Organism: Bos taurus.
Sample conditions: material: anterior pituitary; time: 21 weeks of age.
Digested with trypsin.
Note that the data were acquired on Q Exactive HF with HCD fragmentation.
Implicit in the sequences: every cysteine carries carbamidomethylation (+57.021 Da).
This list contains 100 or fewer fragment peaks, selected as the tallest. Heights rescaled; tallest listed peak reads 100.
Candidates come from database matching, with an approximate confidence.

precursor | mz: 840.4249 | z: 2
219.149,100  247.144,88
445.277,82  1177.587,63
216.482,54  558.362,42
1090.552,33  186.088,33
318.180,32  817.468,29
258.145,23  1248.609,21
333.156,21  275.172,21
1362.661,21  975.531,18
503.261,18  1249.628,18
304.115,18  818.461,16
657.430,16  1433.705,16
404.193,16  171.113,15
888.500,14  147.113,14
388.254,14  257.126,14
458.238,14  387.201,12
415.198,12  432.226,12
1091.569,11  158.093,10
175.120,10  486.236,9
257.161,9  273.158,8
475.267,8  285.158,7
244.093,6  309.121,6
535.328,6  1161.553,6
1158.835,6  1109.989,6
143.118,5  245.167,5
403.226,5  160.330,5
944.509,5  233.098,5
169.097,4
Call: VFANASDSACVIGLQK (99%)
PTMs: only the fixed ones
Elemental formula: C72H118N20O24S
Monoisotopic mass: 1678.8349 Da
Bond coverage: 14 of 15
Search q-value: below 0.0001
Protein match: ATP-dependent 6-phosphofructokinase, liver type (PFKL, A1A4J1)
Residues: 699-714
Stretches of unproven order: V1-F2
Assigned peaks: {"147.113": "y1 +K", "275.172": "y2 +Q", "388.254": "y3 +L", "445.277": "y4 +G", "558.362": "y5 +I", "657.430": "y6 +V", "817.468": "y7 +C", "888.500": "y8 +A", "975.531": "y9 +S", "1090.552": "y10 +D", "1177.587": "y11 +S", "1248.609": "y12 +A", "1362.661": "y13 +N", "1433.705": "y14 +A", "247.144": "b2 +VF", "318.180": "b3 +A", "432.226": "b4 +N", "503.261": "b5 +A", "257.161": "y2-18", "258.145": "y2-17", "415.198": "b4-17", "486.236": "b5-17", "219.149": "a2", "475.267": "a5", "143.118": "internal IG-28", "158.093": "internal AN-28", "171.113": "internal IG", "186.088": "internal AN", "257.126": "internal ANA", "333.156": "internal FAN", "404.193": "internal FANA"}